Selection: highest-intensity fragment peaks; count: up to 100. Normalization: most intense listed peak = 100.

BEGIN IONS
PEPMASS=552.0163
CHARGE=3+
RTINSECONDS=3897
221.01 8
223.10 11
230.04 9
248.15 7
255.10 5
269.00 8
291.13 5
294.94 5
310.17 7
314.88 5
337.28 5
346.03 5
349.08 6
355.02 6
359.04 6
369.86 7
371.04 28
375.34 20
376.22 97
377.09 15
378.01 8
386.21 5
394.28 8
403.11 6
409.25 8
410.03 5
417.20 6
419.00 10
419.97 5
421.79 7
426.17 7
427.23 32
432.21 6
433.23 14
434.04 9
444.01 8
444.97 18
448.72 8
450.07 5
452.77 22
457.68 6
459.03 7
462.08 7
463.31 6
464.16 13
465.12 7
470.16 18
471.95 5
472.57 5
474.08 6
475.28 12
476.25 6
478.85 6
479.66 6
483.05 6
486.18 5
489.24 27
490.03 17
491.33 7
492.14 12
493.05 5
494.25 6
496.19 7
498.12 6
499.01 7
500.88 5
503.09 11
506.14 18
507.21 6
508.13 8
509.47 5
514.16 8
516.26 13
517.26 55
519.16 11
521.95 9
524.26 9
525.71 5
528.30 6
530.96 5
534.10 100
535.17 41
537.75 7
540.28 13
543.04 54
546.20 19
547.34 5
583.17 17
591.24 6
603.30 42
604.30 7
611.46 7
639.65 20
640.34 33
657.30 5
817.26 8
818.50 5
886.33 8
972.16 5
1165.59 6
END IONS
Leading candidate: [TMT6plex]-IFLTISFGGIK[TMT6plex] (0.99)
Precursor error: -0.0 ppm
Matched intensity: 26%
Protein: Disabled homolog 1 (DAB1, O75553)
Position in protein: 85-95
Species: Homo sapiens
Observed mass: 1653.027 Da
Peak assignments: y1 376.22, b7-H2O++ or y8-H2O++ 517.26, y4 or b3 603.30, b10++ 640.34, y2 489.24, b6++ 452.77, b9++ or y9++ 583.17, y1 M+1 377.09, y6++ 419.00, y3-H2O 528.30, b9 1165.59

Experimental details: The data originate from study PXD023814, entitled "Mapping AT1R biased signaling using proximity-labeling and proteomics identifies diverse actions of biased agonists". The origin of the sample is Homo sapiens. Doxycycline-induced AT1R-APEX cells, biotin-phenol/H2O2 labeling, TCA precipitation, streptavidin enrichment, LysC/trypsin on-bead digestion, SL-TMT labeling and pooling, Sep-Pak C18; Orbitrap Fusion / Fusion Lumos LC-MS/MS. Experimental condition: material: cells (streptavidin-enriched proximity-labeled proteins); genotype: doxycycline-inducible AT1R-APEX overexpression; extract: biotin-streptavidin enrichment; method: TMT multiplexed labeling, Orbitrap. The peptides result from digestion with trypsin. The spectra were recorded with CID fragmentation. Fragment m/z values are accurate only to about 0.5.